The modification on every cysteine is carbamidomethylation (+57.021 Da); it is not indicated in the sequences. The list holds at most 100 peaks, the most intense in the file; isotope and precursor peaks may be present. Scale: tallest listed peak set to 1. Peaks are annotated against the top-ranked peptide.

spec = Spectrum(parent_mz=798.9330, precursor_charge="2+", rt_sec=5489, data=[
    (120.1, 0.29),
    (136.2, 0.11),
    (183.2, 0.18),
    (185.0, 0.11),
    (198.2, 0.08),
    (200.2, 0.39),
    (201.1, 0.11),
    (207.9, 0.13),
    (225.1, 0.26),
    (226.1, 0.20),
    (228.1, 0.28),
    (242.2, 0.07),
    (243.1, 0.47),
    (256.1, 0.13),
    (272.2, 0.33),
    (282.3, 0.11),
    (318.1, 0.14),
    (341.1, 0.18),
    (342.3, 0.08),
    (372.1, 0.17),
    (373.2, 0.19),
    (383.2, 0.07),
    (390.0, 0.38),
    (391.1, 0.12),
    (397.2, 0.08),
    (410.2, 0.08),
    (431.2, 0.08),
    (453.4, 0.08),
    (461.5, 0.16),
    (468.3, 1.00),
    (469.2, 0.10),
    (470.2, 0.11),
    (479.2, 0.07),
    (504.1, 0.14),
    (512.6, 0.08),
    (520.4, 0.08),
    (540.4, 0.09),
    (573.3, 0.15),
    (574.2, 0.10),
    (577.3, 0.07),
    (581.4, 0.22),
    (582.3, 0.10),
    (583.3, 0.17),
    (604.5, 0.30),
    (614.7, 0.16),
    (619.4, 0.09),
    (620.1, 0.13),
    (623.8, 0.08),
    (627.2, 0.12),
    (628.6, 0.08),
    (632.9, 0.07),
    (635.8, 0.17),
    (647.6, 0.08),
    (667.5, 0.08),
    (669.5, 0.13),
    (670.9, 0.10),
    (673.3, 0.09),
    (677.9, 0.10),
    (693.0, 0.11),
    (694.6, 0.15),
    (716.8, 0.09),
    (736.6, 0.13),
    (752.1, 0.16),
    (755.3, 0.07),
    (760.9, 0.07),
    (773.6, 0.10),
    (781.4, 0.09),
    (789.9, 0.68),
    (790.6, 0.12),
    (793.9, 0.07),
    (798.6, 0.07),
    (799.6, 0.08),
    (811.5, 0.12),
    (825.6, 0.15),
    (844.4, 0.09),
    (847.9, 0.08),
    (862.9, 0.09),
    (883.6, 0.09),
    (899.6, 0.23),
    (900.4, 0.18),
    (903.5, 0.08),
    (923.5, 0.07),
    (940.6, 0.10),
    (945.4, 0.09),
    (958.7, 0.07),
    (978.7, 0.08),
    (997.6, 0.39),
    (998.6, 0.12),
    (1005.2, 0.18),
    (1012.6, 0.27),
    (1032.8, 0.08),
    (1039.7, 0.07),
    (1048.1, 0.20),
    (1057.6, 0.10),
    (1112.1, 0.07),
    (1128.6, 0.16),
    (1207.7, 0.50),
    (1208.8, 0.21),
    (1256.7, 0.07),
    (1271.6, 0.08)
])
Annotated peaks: [(272.2, "y2"), (468.3, "y4"), (581.4, "y5"), (694.6, "y6"), (825.6, "y7"), (940.6, "y8"), (997.6, "y9"), (1207.7, "y11"), (604.5, "y11^2"), (677.9, "y12^2"), (243.1, "b2"), (390.0, "b3"), (903.5, "b8"), (923.5, "y8-NH3"), (225.1, "b2-H2O"), (372.1, "b3-H2O"), (373.2, "b3-NH3"), (470.2, "b4-NH3"), (583.3, "b5-NH3"), (755.3, "b7-NH3"), (789.9, "precursor-H2O^2"), (120.1, "imm(F)"), (391.1, "b3 M+1"), (998.6, "y9 M+1"), (1208.8, "y11 M+1")]
Hits:
* QNFPIGDMLIPVPR (confidence 99%)
Modifications: none
Molecular formula: C73H117N19O19S
Calculated mass: 1595.8494 Da
Intensity explained: 43%
Backbone bonds with an ion: 9 of 13
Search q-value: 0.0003
Observed mass: 1595.851 Da

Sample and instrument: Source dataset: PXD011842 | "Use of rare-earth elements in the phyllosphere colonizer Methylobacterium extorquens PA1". Sample origin: Methylorubrum extorquens PA1. Experimental condition: strain: PA1; material: bacterial cells. Protease for the digest: trypsin. How were the spectra acquired? On Orbitrap Fusion, using HCD. Fragment tolerance: 0.5 m/z.